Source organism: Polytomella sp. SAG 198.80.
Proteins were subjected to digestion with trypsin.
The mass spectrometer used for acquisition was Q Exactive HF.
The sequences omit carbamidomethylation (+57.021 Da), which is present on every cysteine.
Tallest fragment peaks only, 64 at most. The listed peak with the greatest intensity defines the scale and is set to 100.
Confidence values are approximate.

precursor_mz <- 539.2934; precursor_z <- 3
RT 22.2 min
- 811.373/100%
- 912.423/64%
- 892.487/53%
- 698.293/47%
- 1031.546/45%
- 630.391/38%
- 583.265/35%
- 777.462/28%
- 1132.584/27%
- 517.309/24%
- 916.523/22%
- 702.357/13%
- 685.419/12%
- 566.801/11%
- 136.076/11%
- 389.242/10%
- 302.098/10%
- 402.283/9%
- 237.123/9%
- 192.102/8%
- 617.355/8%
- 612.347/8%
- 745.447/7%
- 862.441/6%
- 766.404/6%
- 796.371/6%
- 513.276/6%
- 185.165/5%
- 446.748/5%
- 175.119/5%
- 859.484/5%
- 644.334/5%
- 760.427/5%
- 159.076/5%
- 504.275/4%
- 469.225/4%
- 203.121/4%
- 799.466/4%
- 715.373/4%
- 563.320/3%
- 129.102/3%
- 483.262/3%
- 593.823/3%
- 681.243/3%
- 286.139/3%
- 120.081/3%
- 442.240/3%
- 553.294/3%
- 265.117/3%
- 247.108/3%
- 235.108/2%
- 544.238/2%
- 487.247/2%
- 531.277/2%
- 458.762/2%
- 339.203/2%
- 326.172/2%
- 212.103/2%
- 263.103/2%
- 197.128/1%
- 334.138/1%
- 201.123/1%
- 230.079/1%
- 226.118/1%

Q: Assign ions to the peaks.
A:
1031.546	y9
1132.584	y10
916.523	y8
702.357	y13++
566.801	y10++
617.355	y5
745.447	y6
185.165	a2
175.119	y1
859.484	y7
504.275	y4
286.139	internal LGD
487.247	y4-NH3
458.762	y8++

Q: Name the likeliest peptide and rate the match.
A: VLGDVTDGNKLDTLR
Confidence: confident
Alternative assignments: -
Likely interfering peptide: YTLDNYMR, charge 2, m/z 538.25; its peaks: b2 265.117, y4 583.265, y5 698.293, y6 811.373, y7 912.423